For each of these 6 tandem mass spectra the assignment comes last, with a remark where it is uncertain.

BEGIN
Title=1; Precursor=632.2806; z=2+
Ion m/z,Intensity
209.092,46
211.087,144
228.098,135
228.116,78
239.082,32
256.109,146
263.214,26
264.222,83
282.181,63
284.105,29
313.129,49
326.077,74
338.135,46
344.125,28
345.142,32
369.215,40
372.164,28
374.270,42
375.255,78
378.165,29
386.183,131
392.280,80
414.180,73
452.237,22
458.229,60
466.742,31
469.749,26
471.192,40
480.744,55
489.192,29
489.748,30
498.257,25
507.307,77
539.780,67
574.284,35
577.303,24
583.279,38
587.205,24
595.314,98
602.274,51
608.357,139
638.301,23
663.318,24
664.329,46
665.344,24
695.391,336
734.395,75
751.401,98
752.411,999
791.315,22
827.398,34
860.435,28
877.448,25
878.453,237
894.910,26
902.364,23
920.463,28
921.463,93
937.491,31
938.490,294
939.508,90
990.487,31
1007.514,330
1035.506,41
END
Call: SAS[+79.9663]WGSTDQLK[+4.0251]
Confidence: 85%
Could also be: S[+79.9663]ASWGSTDQLK[+4.0251] - 10%
Fragment ions (top candidate): 264.222: y2+; 392.280: y3+; 507.307: y4+; 608.357: y5+; 695.391: y6+; 752.411: y7+; 938.490: y8+; 469.749: y8++; 326.077: b3+; 374.270: y3-H2O+; 375.255: y3-NH3+; 734.395: y7-H2O+; 921.463: y8-NH3+; 1007.514: y9-H3PO4+; 539.780: y10-H3PO4++; 228.098: b3-H3PO4+; 414.180: b4-H3PO4+; 471.192: b5-H3PO4+; 902.364: b9-H3PO4+; 345.142: internal TDQ; 458.229: internal TDQL

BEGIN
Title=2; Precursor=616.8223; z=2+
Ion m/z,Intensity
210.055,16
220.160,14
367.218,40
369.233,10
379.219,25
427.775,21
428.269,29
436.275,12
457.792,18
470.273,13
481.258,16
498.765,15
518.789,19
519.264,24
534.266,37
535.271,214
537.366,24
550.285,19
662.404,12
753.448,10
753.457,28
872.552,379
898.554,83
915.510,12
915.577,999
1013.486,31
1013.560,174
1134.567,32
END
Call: SK[+4.0251]PSS[+79.9663]PVVSEK[+4.0251]
Confidence: 30%
Could also be: SK[+4.0251]PS[+79.9663]SPVVSEK[+4.0251] - 15%; another sequence or form - 55%
Fragment ions (top candidate): 367.218: y3+; 662.404: y6+; 1013.486: y9+; 220.160: b2+; 915.510: y9-H3PO4+

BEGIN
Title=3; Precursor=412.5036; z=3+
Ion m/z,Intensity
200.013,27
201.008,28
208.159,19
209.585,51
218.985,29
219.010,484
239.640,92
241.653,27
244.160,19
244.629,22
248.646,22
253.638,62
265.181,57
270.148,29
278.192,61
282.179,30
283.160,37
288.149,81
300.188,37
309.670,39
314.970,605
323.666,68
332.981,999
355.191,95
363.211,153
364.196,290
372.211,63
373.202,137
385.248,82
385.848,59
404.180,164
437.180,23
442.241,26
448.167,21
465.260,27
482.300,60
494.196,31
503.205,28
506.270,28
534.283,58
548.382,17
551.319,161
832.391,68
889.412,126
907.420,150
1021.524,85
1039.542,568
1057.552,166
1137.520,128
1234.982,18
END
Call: HR[+6.0201]S[+79.9663]HS[+79.9663]AEGGK[+4.0251]
Confidence: 90%
Fragment ions: 208.159: y2+; 265.181: y3+; 465.260: y5+; 300.188: b2+; 534.283: y6-H3PO4+; 282.179: b2-H2O+; 283.160: b2-NH3+; 506.270: b4-H3PO4+; 253.638: b4-H3PO4++; 437.180: b7-H3PO4++; 494.196: b9-H3PO4++

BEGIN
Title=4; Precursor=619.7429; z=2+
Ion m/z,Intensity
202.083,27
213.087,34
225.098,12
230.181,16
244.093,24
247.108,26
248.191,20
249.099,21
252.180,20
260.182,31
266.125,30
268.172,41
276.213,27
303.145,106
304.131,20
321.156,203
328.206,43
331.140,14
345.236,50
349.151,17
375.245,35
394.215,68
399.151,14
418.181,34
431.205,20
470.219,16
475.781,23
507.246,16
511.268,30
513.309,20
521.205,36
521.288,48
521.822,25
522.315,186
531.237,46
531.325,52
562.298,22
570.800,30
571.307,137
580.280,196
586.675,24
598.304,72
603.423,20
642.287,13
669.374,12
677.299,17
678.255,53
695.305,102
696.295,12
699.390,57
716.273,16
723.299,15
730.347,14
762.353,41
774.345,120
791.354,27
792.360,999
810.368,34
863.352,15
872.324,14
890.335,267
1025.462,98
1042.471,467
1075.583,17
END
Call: GSGFPDGEGS[+79.9663]SR[+6.0201]
Confidence: 90%
Could also be: GSGFPDGEGSS[+79.9663]R[+6.0201] - 5%
Fragment ions (top candidate): 268.172: y2+; 678.255: y6+; 890.335: y8+; 202.083: b3+; 349.151: b4+; 394.215: y4-H3PO4+; 580.280: y6-H3PO4+; 695.305: y7-H3PO4+; 792.360: y8-H3PO4+; 872.324: y8-H2O+; 470.219: y9-H3PO4++; 331.140: b4-H2O+; 321.156: a4+; 213.087: internal PD; 244.093: internal GEG; 399.151: internal PDGE

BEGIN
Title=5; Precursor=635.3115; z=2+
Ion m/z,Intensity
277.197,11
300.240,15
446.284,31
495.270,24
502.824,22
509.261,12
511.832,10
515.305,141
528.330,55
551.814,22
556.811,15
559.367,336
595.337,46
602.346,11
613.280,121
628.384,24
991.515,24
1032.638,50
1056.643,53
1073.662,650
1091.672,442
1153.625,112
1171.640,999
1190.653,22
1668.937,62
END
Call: S[+79.9663]LTR[+6.0201]S[+79.9663]PPAIR[+6.0201]
Confidence: 95%
Fragment ions: 559.367: y5+; 495.270: y8++; 551.814: y9++; 277.197: y2-NH3+; 628.384: y6-H3PO4+; 502.824: y9-H3PO4++; 446.284: b4-H3PO4+; 613.280: b5-H3PO4+; 991.515: b9-H3PO4+

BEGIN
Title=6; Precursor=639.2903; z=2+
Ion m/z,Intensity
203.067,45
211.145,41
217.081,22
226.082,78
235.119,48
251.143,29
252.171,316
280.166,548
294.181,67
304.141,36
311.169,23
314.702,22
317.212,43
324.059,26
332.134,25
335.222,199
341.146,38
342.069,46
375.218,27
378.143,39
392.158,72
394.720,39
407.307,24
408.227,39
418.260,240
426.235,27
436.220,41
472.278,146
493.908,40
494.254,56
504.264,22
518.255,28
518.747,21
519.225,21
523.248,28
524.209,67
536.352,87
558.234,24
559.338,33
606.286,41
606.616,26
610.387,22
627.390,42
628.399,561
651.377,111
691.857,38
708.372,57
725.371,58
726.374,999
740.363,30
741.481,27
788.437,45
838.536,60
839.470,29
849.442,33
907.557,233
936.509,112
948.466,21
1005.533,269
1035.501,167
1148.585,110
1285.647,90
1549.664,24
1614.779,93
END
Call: SSS[+79.9663]PIPLT[+79.9663]PSK[+4.0251]
Confidence: 75%
Could also be: SS[+79.9663]SPIPLT[+79.9663]PSK[+4.0251] - 15%; S[+79.9663]SSPIPLT[+79.9663]PSK[+4.0251] - 10%
Fragment ions (top candidate): 335.222: y3+; 726.374: y6+; 936.509: y8+; 342.069: b3+; 317.212: y3-H2O+; 418.260: y4-H3PO4+; 628.399: y6-H3PO4+; 314.702: y6-H3PO4++; 741.481: y7-H3PO4+; 838.536: y8-H3PO4+; 1005.533: y9-H3PO4+; 324.059: b3-H2O+; 341.146: b4-H3PO4+; 211.145: internal PI; 378.143: internal S[+79.9663]PI; 392.158: internal PLT[+79.9663]

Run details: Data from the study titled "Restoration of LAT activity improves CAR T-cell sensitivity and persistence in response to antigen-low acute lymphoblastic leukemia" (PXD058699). In terms of species, the sample is from Homo sapiens. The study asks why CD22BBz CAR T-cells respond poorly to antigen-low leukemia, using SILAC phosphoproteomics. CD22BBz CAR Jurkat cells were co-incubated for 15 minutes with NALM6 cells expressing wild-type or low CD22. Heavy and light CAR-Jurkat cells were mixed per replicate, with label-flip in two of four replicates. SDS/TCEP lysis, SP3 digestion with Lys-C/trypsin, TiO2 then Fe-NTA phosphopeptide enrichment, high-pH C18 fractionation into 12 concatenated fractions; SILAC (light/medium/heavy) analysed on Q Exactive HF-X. Proteolysis was carried out with trypsin. What were the spectra measured on? Q Exactive HF-X. Charge deconvolution was applied to those fragments whose charge was readable.